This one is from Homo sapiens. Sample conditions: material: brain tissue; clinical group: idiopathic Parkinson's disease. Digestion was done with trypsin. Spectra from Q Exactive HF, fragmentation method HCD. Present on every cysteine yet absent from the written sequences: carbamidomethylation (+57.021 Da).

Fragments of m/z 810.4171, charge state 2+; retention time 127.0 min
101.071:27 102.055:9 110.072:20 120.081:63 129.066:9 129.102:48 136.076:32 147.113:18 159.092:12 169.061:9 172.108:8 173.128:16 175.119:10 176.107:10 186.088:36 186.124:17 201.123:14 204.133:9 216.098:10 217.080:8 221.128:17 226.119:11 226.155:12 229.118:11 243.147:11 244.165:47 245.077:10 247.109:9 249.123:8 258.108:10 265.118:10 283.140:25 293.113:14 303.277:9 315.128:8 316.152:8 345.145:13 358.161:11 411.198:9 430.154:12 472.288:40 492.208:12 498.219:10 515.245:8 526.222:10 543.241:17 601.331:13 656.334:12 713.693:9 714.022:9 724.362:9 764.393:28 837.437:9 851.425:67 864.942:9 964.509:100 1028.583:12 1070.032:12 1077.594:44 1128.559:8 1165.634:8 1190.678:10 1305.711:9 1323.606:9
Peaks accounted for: Imm-Q 101.071, Imm-E 102.055, Imm-Y 136.076, b(2)-NH3 169.061, int LS-CO 173.128, y(1) 175.119, b(2) 186.088, int LS 201.123, int DL 229.118, int ED 245.077, int QE 258.108, int YE-CO 265.118, int YE 293.113, b(3) 315.128, int EDL 358.161, b(4) 430.154, y(4) 472.288, a(5) 515.245, b(5) 543.241, y(5) 601.331, y(6) 764.393, y(7) 851.425, y(8) 964.509, y(9) 1077.594, y(10) 1190.678, y(11) 1305.711
Proposed peptide: GQEDLILSYEPVTR, almost certain, 99%
Modifications: none | Formula: C71H114N18O25 | Error: -0.4 ppm | Explained intensity: 51% | Cleavages seen: 10 of 13 | Protein's organism: Homo sapiens | Order taken from the database: G1-Q2, P11-T13